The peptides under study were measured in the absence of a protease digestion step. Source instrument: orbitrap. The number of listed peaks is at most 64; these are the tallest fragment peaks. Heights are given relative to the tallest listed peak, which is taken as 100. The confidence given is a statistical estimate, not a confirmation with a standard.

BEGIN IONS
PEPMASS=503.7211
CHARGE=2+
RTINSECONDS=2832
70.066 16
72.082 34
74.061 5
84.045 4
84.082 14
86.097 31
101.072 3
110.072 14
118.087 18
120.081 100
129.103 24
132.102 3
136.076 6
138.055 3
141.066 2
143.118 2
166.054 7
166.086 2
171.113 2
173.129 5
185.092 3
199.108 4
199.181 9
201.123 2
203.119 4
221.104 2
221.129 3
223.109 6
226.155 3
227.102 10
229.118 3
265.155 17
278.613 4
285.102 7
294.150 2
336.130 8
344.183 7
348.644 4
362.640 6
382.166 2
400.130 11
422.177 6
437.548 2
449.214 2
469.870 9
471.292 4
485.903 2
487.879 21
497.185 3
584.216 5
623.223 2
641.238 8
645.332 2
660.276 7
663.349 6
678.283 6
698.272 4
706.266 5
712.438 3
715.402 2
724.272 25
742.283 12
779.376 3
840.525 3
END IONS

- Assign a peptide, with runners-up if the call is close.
  1. HM[Oxidation]DPSGTFV, 0.99

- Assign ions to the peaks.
  y1 +V	118.087
y2 +F	265.155
b2 +HM[Oxidation]	285.102
b3 +D	400.130
b4 +P	497.185
b5 +S	584.216
b6 +G	641.238
b7 +T	742.283
b2-CH4SO	221.104
b3-CH4SO	336.130
b6-H2O	623.223
b7-CH4SO	678.283
b7-H2O	724.272
b7-H2O++	362.640
internal PS	185.092
immonium P	70.066
immonium V	72.082
immonium T	74.061
immonium H	110.072
immonium F	120.081